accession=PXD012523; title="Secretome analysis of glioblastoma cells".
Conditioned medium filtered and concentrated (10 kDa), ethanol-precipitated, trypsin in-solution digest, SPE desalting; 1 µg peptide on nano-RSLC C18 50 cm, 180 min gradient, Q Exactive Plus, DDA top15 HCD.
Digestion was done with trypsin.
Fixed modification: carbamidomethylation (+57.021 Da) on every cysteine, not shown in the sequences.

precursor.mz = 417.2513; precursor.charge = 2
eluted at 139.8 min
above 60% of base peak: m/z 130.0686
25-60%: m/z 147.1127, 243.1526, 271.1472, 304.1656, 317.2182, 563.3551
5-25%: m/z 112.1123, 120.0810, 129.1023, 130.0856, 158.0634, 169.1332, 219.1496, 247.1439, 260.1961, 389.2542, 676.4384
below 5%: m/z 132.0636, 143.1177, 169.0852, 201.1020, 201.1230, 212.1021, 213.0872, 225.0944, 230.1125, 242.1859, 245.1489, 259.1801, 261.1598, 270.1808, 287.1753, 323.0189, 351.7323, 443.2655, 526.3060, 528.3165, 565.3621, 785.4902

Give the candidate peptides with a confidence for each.
  (+26.02)-MIFVGIK - 90%

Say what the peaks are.
- 130.0686: a1
- 563.3551: y5
- 243.1526: a2
- 271.1472: b2
- 304.1656: int(FVG)
- 317.2182: y3
- 147.1127: y1
- 129.1023: y1-H2O
- 158.0634: b1
- 130.0856: y1-NH3
- 247.1439: int(FV)
- 120.0810: Imm-F
- 219.1496: int(FV-CO)
- 676.4384: y6
- 260.1961: y2
- 242.1859: y2-H2O
- 261.1598: int(IF)
- 270.1808: int(VGI)